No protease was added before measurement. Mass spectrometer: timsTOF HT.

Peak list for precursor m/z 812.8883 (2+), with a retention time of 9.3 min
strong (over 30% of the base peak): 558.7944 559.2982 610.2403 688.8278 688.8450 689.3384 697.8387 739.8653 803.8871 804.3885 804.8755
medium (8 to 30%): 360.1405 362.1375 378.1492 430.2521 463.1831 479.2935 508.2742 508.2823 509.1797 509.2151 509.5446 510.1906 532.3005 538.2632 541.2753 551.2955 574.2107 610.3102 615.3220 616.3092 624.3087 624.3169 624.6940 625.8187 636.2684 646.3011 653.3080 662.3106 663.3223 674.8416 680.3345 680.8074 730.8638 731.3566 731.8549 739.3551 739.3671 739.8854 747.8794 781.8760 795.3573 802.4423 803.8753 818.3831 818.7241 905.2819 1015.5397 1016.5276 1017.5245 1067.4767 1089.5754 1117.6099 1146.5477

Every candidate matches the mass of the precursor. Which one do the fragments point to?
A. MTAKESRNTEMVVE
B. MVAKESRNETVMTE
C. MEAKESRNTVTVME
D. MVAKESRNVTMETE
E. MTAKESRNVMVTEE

The answer is MVAKESRNVTMETE, option D. b and y ions that find a matching peak: 2 for A, 7 for B, 3 for C, 12 for D and 6 for E.

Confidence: very high, 99%
Identified fragments: 378.1492 (y3), 610.2403 (y5), 662.3106 (y11²⁺), 697.8387 (y12²⁺), 430.2521 (b4), 559.2982 (b5), 1015.5397 (b9), 508.2742 (b9²⁺), 558.7944 (b10²⁺), 624.3169 (b11²⁺), 688.8450 (b12²⁺), 739.3551 (b13²⁺), 360.1405 (y3-H2O), 653.3080 (y11-H2O²⁺), 688.8278 (y12-H2O²⁺), 541.2753 (b5-H2O), 615.3220 (b11-H2O²⁺), 680.3345 (b12-NH3²⁺), 803.8871 (prec-H2O²⁺), 804.3885 (prec-NH3²⁺), 362.1375 (internal-TME)